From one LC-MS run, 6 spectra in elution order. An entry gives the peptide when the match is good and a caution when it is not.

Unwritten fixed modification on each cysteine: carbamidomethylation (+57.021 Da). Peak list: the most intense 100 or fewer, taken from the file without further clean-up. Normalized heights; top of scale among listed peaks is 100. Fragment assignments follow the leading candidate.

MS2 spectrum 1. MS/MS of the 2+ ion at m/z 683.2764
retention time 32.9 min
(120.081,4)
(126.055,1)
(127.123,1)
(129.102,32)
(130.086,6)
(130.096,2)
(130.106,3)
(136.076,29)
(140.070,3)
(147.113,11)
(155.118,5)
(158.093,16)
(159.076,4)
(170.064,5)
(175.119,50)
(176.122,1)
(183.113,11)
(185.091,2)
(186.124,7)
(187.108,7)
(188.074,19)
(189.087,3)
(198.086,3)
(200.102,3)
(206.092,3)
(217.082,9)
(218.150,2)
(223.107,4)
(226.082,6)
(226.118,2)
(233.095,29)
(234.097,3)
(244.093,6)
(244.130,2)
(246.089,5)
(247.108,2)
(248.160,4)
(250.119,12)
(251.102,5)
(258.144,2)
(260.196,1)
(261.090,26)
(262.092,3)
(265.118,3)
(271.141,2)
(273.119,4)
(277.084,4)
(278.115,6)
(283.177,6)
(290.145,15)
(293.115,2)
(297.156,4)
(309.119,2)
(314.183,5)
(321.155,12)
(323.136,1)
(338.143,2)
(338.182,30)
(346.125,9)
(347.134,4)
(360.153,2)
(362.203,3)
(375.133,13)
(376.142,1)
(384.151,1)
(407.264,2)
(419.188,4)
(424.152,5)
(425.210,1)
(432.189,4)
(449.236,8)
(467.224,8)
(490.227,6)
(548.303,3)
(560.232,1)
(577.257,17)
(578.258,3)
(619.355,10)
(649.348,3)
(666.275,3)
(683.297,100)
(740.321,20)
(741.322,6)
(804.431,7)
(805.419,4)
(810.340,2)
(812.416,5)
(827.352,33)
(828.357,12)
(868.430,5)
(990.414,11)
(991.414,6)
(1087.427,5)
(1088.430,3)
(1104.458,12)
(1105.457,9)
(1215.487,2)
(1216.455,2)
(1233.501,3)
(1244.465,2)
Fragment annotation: y1 at 175.119; y7 at 827.352; a2 at 233.095; imm(Y) at 136.076; b2 at 261.090; y6 at 740.321; y5 at 577.257; y1-NH3 at 158.093; y2 at 290.145; b3 at 375.133; y7 13C at 828.357; y9 at 1104.458; int. NY-CO at 250.119; y8 at 990.414; y9 13C at 1105.457; y6 13C at 741.322; y4 at 490.227; int. NY at 278.115; int. EN at 244.093; y8 13C at 991.414; int. EN-H2O at 226.082; int. YS at 251.102; y9-NH3 at 1087.427; int. YS-CO at 223.107; int. SA at 159.076; a3 at 347.134; y2-NH3 at 273.119; y3 at 419.188; a2 13C at 234.097; y5 13C at 578.258; y9-NH3 13C at 1088.430; b2 13C at 262.092; y10 at 1233.501; y10-H2O at 1215.487; y5-NH3 at 560.232; y1 13C at 176.122
Possible peptides:
1) MENYSYSAEDR with an M+1 precursor - very strong
Share of listed intensity explained: 48%; Observed mass: 1364.538 Da (M+1 peak); Order not shown by the fragments: none

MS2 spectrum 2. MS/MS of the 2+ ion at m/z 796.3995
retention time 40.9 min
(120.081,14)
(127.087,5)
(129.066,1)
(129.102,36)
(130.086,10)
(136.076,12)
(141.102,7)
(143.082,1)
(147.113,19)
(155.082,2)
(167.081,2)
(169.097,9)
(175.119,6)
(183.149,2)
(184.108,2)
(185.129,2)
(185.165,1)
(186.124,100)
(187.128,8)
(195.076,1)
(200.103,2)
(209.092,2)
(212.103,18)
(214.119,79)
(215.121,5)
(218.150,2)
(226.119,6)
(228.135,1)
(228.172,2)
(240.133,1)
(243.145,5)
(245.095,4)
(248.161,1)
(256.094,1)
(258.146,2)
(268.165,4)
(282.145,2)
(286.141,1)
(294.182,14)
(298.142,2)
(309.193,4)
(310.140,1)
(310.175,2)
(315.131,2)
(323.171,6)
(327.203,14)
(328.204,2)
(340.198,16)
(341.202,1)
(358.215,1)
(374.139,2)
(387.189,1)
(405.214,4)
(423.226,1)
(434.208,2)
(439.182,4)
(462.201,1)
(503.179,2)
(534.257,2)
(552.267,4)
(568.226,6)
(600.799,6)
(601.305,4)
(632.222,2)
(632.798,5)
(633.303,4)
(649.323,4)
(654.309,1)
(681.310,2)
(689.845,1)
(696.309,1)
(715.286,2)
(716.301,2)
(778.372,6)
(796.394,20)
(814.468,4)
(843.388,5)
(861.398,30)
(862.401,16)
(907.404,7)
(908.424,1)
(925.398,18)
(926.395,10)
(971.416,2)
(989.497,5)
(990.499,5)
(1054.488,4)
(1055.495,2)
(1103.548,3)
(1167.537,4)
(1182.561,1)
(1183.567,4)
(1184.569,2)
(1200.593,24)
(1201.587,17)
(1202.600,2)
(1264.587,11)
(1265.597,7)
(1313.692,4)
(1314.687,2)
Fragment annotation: a2 at 186.124; b2 at 214.119; y1-H2O at 129.102; y7-CH4SO at 861.398; y10-CH4SO at 1200.593; y1 at 147.113; int. PN at 212.103; y7 at 925.398; y10-CH4SO 13C at 1201.587; int. PNK at 340.198; y7-CH4SO 13C at 862.401; imm(F) at 120.081; b3 at 327.203; y2 at 294.182; y10 at 1264.587; y1-NH3 at 130.086; y7 13C at 926.395; a2 13C at 187.128; y10 13C at 1265.597; y10-CH4SO^2 at 600.799; y8-CH4SO at 989.497; y8-CH4SO 13C at 990.499; b2 13C at 215.121; int. NK at 243.145; y10^2 at 632.798; y10-CH4SO^2 13C at 601.305; y3-H2O at 405.214; y9 at 1167.537; y10^2 13C at 633.303; y4 at 552.267; int. PM(+15.99) at 245.095; b3-H2O at 309.193; int. PM(+15.99)EEE at 632.222; int. PM(+15.99)EE at 503.179; int. PN-CO at 184.108; y5 at 681.310; y10-CH4SO 13C2 at 1202.600; int. PM(+15.99)E at 374.139; b3-NH3 at 310.175; y4-H2O at 534.257; b3 13C at 328.204; int. PNK 13C at 341.202; y3 at 423.226
Possible peptides:
1) NVLPNKPM(+15.99)EEEFK with an M+1 precursor - very strong
Share of listed intensity explained: 74%; Observed mass: 1590.784 Da (M+1 peak); Order not shown by the fragments: N1-V2, N5-K6, P7-M8

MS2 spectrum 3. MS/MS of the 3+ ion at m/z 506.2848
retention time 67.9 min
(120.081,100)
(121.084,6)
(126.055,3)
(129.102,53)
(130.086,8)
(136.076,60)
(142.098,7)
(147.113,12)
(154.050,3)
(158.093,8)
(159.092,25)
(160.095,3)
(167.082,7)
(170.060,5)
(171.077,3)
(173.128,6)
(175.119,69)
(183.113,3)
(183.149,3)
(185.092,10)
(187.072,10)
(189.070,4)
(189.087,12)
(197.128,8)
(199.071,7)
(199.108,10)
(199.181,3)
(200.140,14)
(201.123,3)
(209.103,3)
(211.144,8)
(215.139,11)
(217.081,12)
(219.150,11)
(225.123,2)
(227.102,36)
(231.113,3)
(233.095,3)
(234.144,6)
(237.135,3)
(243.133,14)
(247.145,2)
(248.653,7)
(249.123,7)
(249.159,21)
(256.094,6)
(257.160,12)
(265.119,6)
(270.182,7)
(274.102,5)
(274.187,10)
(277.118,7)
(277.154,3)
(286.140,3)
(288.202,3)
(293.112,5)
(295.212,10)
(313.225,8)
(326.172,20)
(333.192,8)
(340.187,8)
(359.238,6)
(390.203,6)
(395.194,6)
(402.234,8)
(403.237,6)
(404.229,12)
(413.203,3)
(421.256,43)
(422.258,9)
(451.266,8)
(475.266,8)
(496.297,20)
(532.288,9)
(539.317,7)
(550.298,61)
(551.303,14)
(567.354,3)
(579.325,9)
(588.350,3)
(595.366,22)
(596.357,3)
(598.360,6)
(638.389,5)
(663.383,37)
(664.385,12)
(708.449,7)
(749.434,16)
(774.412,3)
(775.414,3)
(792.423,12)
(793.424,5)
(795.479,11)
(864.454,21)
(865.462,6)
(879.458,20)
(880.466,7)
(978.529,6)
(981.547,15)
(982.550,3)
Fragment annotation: imm(F) at 120.081; y1 at 175.119; y4 at 550.298; y3 at 421.256; y5 at 663.383; int. PE at 227.102; y7 at 879.458; int. PEV at 326.172; int. EL at 243.133; y4 13C at 551.303; b2 at 200.140; int. SE-CO at 189.087; y6 at 792.423; y3-NH3 at 404.229; y2-NH3 at 257.160; int. SE at 217.081; y5 13C at 664.385; int. FV-CO at 219.150; int. EL-CO at 215.139; int. PE-CO at 199.108; y2 at 274.187; b3-H2O at 295.212; y3 13C at 422.258; y4-H2O at 532.288; b3 at 313.225; y1-NH3 at 158.093; b4-NH3^2 at 197.128; int. LPE at 340.187; int. LP at 211.144; int. EF-CO at 249.123; b5 at 539.317; int. EF at 277.118; int. SE-H2O at 199.071; y7 13C at 880.466; imm(F) 13C at 121.084; int. LEF at 390.203; y8 at 978.529; y6 13C at 793.424; b6 at 638.389; b2-NH3 at 183.113; y6-H2O at 774.412; int. LP-CO at 183.149; int. PEVS at 413.203; int. FV at 247.145; int. EL-H2O at 225.123
Possible peptides:
1) AKLPEVSELEFVR - very strong
Share of listed intensity explained: 58%; Observed mass: 1515.833 Da; Order not shown by the fragments: A1-K2, P4-E5

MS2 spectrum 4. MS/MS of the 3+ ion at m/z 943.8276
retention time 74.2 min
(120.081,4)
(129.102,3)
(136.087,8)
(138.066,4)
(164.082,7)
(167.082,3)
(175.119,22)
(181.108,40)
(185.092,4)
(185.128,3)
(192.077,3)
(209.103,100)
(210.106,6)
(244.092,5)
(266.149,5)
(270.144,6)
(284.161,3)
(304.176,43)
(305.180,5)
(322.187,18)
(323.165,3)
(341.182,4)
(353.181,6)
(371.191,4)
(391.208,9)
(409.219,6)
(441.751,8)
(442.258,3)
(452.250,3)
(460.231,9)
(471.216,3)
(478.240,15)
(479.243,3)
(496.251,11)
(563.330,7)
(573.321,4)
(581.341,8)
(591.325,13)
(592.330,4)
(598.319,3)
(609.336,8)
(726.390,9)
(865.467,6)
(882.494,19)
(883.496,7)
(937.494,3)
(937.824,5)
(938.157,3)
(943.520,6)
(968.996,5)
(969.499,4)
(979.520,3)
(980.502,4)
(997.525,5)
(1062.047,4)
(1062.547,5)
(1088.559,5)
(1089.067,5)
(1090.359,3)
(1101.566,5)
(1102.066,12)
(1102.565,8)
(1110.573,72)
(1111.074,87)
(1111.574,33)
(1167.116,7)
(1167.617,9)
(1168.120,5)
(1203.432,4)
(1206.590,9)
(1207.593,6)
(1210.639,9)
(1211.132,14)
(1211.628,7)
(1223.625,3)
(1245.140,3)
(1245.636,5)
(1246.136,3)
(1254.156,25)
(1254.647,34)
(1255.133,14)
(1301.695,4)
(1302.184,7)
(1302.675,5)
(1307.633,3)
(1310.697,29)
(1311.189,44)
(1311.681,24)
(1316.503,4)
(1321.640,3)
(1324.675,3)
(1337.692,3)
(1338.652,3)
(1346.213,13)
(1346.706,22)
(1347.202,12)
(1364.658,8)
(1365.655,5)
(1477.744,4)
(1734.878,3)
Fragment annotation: b2 at 209.103; y19^2 13C at 1111.074; y19^2 at 1110.573; y23^2 13C at 1311.189; b3-H2O at 304.176; a2 at 181.108; y19^2 13C2 at 1111.574; y23^2 at 1310.697; y22^2 at 1254.156; y23^2 13C2 at 1311.681; y24^2 13C at 1346.706; y1 at 175.119; y6 at 882.494; b3 at 322.187; b5-H2O at 478.240; y21^2 13C at 1211.132; b6-H2O at 591.325; y24^2 at 1346.213; y19-NH3^2 at 1102.066; y24^2 13C2 at 1347.202; b5 at 496.251; y21^2 at 1210.639; y9-NH3 at 1206.590; y5 at 726.390; b4-H2O at 391.208; y20^2 13C at 1167.617; y6^2 at 441.751; y11-NH3 at 1364.658; a6 at 581.341; b6 at 609.336; y19-NH3^2 13C at 1102.565; y23-NH3^2 at 1302.184; y21^2 13C2 at 1211.628; y6 13C at 883.496; y4 at 563.330; y20^2 at 1167.116; b4 at 409.219; b2 13C at 210.106; y9-NH3 13C at 1207.593; y6-NH3 at 865.467; y7 at 997.525; int. PSV-H2O at 266.149; y23-NH3^2 13C at 1302.675; b3-H2O 13C at 305.180; y11-NH3 13C at 1365.655; y19-H2O^2 at 1101.566; y20^2 13C2 at 1168.120; y18^2 13C at 1062.547; precursor-H2O^3 13C at 937.824; y22-NH3^2 at 1245.636; y16^2 at 968.996; y18^2 at 1062.047; int. PSVS at 371.191; y23-H2O^2 at 1301.695; y12-NH3 at 1477.744; imm(F) at 120.081; b6-H2O 13C at 592.330; int. PS at 185.092; y7-NH3 at 980.502; y16^2 13C at 969.499; y24-NH3^2 at 1337.692; int. AL at 185.128; y10 at 1324.675; y22-NH3^2 13C at 1246.136; precursor-H2O^3 13C2 at 938.157; y9 at 1223.625; b5-H2O 13C at 479.243; y22-H2O^2 at 1245.140; int. PSV at 284.161; b10 at 979.520; precursor-H2O^3 at 937.494; int. PSVSVQ at 598.319; int. PS-H2O at 167.082; y10-NH3 at 1307.633
Possible peptides:
1) HALSSIPSVSVQQLGTPEDRYFQIR with an M+1 precursor - very strong
Share of listed intensity explained: 86%; Observed mass: 2828.461 Da (M+1 peak); Order not shown by the fragments: S8-V9, V11-G15, P17-E18, F22-I24

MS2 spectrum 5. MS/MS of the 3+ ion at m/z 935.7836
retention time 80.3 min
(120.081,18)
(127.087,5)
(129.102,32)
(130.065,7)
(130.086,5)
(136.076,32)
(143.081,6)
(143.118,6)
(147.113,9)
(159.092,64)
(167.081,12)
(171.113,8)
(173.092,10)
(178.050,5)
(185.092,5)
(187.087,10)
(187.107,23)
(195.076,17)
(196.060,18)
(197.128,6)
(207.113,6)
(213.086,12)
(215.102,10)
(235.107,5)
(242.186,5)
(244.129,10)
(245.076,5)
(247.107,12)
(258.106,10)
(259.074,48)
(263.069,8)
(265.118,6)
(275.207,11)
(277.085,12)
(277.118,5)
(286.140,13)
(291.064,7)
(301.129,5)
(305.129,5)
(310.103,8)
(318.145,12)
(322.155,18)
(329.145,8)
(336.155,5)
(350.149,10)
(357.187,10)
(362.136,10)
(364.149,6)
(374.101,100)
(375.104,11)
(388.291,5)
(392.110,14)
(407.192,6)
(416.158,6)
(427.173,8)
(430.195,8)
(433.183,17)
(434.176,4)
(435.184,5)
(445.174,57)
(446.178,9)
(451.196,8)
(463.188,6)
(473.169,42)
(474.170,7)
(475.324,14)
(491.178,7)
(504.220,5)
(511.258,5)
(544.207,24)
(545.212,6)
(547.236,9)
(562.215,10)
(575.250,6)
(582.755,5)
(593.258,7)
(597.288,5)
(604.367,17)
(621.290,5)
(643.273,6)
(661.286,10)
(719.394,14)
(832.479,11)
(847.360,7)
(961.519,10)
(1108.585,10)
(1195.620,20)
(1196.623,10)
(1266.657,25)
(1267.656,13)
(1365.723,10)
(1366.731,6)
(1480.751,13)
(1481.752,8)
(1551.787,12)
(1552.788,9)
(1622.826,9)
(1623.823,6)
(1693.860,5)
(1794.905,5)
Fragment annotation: b3-H2O at 374.101; imm(W) at 159.092; b2-H2O at 259.074; b4-H2O at 473.169; y1-H2O at 129.102; imm(Y) at 136.076; y11 at 1266.657; b5-H2O at 544.207; int. DV-CO at 187.107; y10 at 1195.620; int. WY-CO at 322.155; imm(F) at 120.081; int. WYT-H2O at 433.183; y5 at 604.367; y4 at 475.324; b3 at 392.110; y6 at 719.394; int. DVA at 286.140; y11 13C at 1267.656; y13 at 1480.751; b2 at 277.085; b2-CH4SO at 213.086; int. YT-H2O at 247.107; int. YTA-H2O at 318.145; y14 at 1551.787; b3-H2O 13C at 375.104; y7 at 832.479; y2 at 275.207; y10 13C at 1196.623; int. TA at 173.092; b6 at 661.286; y9 at 1108.585; y12 at 1365.723; y8 at 961.519; b5 at 562.215; int. TAA at 244.129; int. WY at 350.149; int. DV at 215.102; int. AAD at 258.106; int. M(+15.99)DV at 362.136; y14 13C at 1552.788; y1 at 147.113; y15 at 1622.826; y13 13C at 1481.752; int. AAAD at 329.145; int. WYT at 451.196; int. M(+15.99)D at 263.069; int. VA at 171.113; b7 at 847.360; b4 at 491.178; b4-H2O 13C at 474.170; b6-H2O at 643.273; int. AA at 143.081; int. YTAA at 407.192; int. VA-CO at 143.118; y15 13C at 1623.823; y12 13C at 1366.731; int. SF-CO at 207.113; int. YT at 265.118; b5-H2O 13C at 545.212; int. SFE at 364.149; a4 at 463.188; int. YTA at 336.155; y1-NH3 at 130.086; int. ASFE at 435.184; y3 at 388.291; int. SF at 235.107; int. FE at 277.118; y17 at 1794.905; y16 at 1693.860; int. DE at 245.076; b6-CH4SO at 597.288; int. LK at 242.186
Possible peptides:
1) EM(+15.99)DVAVWYTAAADVASFEIDESLKK with an M+1 precursor - very strong
Share of listed intensity explained: 80%; Observed mass: 2804.329 Da (M+1 peak); Order not shown by the fragments: E1-M2

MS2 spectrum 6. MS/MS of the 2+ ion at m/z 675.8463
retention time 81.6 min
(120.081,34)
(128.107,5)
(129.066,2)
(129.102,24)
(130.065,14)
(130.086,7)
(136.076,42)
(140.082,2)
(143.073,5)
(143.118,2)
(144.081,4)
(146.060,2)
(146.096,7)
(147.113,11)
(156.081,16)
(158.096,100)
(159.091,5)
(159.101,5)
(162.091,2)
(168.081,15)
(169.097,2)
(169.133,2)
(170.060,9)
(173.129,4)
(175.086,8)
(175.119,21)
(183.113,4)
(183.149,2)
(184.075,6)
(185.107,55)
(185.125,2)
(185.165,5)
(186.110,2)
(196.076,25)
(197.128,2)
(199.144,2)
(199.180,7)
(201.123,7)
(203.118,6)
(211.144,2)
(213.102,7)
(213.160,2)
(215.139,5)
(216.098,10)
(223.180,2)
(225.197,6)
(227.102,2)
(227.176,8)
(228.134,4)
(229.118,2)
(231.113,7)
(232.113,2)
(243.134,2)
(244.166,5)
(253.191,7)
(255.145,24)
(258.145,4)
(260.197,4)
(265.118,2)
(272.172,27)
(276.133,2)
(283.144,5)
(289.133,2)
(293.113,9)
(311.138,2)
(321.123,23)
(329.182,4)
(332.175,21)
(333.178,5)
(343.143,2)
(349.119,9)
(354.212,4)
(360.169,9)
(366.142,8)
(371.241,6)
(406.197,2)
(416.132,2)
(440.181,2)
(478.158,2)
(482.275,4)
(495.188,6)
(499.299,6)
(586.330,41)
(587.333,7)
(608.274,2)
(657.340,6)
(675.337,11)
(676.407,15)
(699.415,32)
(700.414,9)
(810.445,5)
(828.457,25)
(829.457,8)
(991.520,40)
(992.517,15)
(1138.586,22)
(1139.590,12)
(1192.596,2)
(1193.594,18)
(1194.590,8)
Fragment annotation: a1 at 185.107; imm(Y) at 136.076; y5 at 586.330; y8 at 991.520; imm(F) at 120.081; y6 at 699.415; y2 at 272.172; y7 at 828.457; y2-NH3 at 255.145; y9 at 1138.586; y1 at 175.119; a2 at 332.175; y8 13C at 992.517; y9 13C at 1139.590; int. SQ at 216.098; int. YE at 293.113; b2 at 360.169; y6 13C at 700.414; y7 13C at 829.457; y5 13C at 587.333; int. IS at 201.123; b1 at 213.102; y4 at 499.299; y3 at 371.241; imm(W) at 159.091; y7-H2O at 810.445; int. EI-CO at 215.139; int. FY-CO at 283.144; a2 13C at 333.178; y3-NH3 at 354.212; int. QV at 228.134; int. IS-CO at 173.129; y4-NH3 at 482.275; int. ISQ at 329.182; int. IS-H2O at 183.113; int. EI at 243.134; int. VP at 197.128; int. VP-CO at 169.133; int. YE-CO at 265.118; int. YEI at 406.197; a1 13C at 186.110; int. FYE at 440.181; int. FY at 311.138
Possible peptides:
1) (+26.02)-WFYEISQVPR - moderate
Observed mass: 1349.678 Da

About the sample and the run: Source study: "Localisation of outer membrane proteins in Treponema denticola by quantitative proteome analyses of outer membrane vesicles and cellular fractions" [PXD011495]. The origin of the sample is Treponema denticola ATCC 35405. The sample: strain: ATCC 35405. The digestion used trypsin. The data come from Q Exactive.